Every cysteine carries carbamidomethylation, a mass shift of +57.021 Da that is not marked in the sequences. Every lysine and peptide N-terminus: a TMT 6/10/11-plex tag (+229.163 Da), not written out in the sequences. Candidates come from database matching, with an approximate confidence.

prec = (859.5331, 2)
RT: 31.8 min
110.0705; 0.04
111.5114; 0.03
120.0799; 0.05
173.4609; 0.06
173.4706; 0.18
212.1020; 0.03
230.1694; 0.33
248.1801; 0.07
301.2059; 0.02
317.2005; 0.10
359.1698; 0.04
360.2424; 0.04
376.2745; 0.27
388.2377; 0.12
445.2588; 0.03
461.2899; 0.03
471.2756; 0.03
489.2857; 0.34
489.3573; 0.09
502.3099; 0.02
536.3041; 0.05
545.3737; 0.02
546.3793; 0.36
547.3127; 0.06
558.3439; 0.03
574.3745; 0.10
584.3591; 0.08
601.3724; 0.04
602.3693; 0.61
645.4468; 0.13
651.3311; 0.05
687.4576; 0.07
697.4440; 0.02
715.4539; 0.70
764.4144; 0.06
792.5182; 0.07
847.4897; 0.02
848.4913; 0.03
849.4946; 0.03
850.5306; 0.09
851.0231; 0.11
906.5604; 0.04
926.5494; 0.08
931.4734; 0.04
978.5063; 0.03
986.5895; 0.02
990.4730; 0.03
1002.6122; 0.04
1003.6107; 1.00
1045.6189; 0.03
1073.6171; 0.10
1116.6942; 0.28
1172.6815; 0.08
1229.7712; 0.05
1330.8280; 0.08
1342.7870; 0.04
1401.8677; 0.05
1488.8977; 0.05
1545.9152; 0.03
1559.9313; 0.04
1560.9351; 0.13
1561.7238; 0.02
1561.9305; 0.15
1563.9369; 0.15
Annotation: y1 +K 376.2745; y2 +L 489.3573; y3 +G 546.3793; y4 +V 645.4468; y5 +F 792.5182; y6 +N 906.5604; y7 +P 1003.6107; y7^2 502.3099; y8 +L 1116.6942; y9 +I 1229.7712; y10 +T 1330.8280; y11 +A 1401.8677; b1 +S 317.2005; b2 +A 388.2377; b3 +T 489.2857; b4 +I 602.3693; b5 +L 715.4539; b7 +PN 926.5494; b8 +F 1073.6171; b9 +V 1172.6815; b11 +GL 1342.7870; y7-17 986.5895; b3-18 471.2756; b4-18 584.3591; b5-18 697.4440; a2 360.2424; a3 461.2899; a4 574.3745; a5 687.4576; a8 1045.6189; p-18^2 850.5306; p-17^2 851.0231; int PN 212.1020; int PNF 359.1698; imm(F) 120.0799; tag ion 230.1694
Top hit: SATILPNFVGLK, probability 0.99
PTMs: only the fixed ones
Calculated mass: 1717.0544 Da
Precursor mass error: -1.6 ppm
Explained intensity: 79%
Cleavages seen: 11 of 11
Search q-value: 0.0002
From protein: Mitochondrial ribosomal protein s19-like protein (CTHT_0007620, G0RYR5)
Residues: 41-52
Protein's organism: Chaetomium thermophilum
Measured neutral mass: 1717.052 Da

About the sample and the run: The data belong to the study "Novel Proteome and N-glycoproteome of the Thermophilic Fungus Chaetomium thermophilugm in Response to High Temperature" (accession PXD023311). The sample was sourced from Thermochaetoides thermophila. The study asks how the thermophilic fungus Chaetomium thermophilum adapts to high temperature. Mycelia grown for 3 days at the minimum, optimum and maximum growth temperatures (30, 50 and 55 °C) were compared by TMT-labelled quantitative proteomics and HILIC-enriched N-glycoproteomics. Sample details: strain: CGMCC 3.17990; material: mycelium; medium: CCM medium; time: 3 days growth; temperature: 30, 50 and 55 °C mixed in one TMT set; fraction: 15. Proteins were cut into peptides with trypsin. Acquired on Q Exactive Plus with HCD.